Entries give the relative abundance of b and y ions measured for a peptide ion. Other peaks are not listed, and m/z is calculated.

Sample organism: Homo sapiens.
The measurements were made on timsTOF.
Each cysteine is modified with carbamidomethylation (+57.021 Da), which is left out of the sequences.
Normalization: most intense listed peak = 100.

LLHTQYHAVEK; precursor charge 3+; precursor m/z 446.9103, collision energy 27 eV
```
364.23, 84 b3
375.22, 58 y3
446.26, 85 y4
447.24, 100 b7^2
465.28, 45 b4
488.25, 92 y8^2
556.78, 92 y9^2
583.32, 40 y5
593.34, 56 b5
746.38, 46 y6
756.40, 9 b6
975.49, 72 y8
```

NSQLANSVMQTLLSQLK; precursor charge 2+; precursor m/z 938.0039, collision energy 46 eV
```
202.08, 22 b2
330.14, 100 b3
388.26, 20 y3
443.22, 41 b4
475.29, 70 y4
514.26, 70 b5
588.37, 64 y5
628.30, 4 b6
701.46, 23 y6
715.34, 12 b7
802.50, 36 y7
930.56, 34 y8
1061.60, 29 y9
1160.67, 31 y10
1247.70, 13 y11
1361.75, 11 y12
```

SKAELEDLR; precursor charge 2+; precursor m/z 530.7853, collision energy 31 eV
```
288.20, 23 y2
403.23, 33 y3
416.21, 38 b4
529.30, 26 b5
532.27, 24 y4
645.36, 38 y5
658.34, 28 b6
773.37, 22 b7
774.40, 48 y6
845.44, 100 y7
```

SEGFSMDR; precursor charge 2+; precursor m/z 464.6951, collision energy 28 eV
```
217.08, 44 b2
290.15, 13 y2
421.19, 45 y3
508.20, 9 b5
508.22, 43 y4
655.29, 66 y5
712.31, 100 y6
841.35, 15 y7
```